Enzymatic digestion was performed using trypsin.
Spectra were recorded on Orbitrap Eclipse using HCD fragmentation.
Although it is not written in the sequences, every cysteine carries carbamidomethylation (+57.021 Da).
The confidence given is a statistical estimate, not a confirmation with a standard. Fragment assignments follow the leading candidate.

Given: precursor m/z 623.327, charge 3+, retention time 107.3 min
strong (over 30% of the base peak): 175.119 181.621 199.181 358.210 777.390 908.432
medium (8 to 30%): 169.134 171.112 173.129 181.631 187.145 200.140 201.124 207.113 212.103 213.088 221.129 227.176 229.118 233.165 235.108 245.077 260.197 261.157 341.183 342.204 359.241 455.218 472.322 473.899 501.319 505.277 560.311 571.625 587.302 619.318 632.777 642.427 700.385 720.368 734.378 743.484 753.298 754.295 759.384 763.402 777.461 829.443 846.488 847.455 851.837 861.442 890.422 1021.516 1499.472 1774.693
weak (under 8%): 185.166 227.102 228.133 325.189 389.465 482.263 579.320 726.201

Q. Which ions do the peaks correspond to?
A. 777.390 -> y7; 908.432 -> y8; 199.181 -> a2; 358.210 -> y3; 847.455 -> b8; 720.368 -> y6; 759.384 -> y7-H2O; 201.124 -> internal LS; 1021.516 -> y9; 342.204 -> b3; 700.385 -> b7; 227.176 -> b2; 212.103 -> internal PN; 890.422 -> y8-H2O; 829.443 -> b8-H2O; 261.157 -> y2; 619.318 -> y5; 505.277 -> y4; 229.118 -> internal LD; 173.129 -> internal LS-CO; 341.183 -> y3-NH3

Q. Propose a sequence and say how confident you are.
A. ILDLSSAFLMGTNFPNK
Estimated probability: 99%
Alternative assignments: none

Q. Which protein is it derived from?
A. Mitochondrial intermediate peptidase (Mipep, G3H8R2), residues 217 to 233.